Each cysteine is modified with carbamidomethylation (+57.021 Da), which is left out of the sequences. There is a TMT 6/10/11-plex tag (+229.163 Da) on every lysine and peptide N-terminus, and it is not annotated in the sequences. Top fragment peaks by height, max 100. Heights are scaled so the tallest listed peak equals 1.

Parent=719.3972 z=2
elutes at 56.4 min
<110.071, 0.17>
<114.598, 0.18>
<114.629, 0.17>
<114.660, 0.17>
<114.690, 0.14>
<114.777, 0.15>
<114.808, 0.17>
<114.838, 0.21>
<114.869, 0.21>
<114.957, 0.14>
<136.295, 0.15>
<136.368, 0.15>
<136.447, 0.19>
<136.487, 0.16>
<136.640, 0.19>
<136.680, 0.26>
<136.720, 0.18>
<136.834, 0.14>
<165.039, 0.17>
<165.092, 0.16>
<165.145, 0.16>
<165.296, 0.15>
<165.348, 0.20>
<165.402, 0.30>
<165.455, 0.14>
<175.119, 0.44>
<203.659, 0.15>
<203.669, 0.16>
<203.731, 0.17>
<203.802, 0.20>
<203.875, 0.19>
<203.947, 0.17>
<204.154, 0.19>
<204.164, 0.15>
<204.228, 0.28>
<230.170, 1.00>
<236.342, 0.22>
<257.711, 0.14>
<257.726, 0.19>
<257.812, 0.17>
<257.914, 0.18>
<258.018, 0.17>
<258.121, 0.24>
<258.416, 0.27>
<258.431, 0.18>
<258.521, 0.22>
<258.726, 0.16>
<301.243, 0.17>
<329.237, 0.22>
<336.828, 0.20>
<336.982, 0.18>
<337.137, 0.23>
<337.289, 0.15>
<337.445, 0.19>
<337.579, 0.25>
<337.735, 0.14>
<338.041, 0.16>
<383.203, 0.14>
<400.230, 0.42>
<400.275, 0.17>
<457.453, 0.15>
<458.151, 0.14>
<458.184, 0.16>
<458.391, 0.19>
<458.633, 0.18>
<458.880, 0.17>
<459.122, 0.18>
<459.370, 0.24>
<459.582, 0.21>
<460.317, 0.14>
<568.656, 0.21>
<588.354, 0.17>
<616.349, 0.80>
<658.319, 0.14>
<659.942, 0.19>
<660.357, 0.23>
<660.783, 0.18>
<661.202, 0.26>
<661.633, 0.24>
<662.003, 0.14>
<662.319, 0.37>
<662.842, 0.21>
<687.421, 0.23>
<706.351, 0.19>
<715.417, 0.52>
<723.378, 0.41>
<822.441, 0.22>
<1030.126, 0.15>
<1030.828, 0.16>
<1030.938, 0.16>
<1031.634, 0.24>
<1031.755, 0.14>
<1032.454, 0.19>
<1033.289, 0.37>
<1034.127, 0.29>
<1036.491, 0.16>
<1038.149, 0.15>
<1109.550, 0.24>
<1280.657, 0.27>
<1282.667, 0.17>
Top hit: VASEVPPEPQR, probability 0.99
Matched intensity: 25%
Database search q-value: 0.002
Protein match: Serine/threonine-protein kinase Nek9 (Nek9, Q8K1R7)
Position in protein: 860-870
Peak annotations: 175.119 = y1, 400.230 = y3, 723.378 = y6, 822.441 = y7, 1109.550 = y10, 329.237 = b1, 400.275 = b2, 616.349 = b4, 715.417 = b5, 383.203 = y3-NH3, 706.351 = y6-NH3, 301.243 = a1, 588.354 = a4, 687.421 = a5, 230.170 = tag ion

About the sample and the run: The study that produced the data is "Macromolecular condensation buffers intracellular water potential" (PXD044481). The sample is from Mus musculus. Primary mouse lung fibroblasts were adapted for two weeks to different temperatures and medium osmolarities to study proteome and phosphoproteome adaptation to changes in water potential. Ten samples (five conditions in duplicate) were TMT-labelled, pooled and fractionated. Sample details: material: primary lung fibroblasts; tmt channels: control, hypoosmotic, hyperosmotic, low temperature, high temperature (duplicates) mixed in one run. Enzymatic digestion was performed using trypsin. Acquisition details: instrument Q Exactive, fragmentation HCD.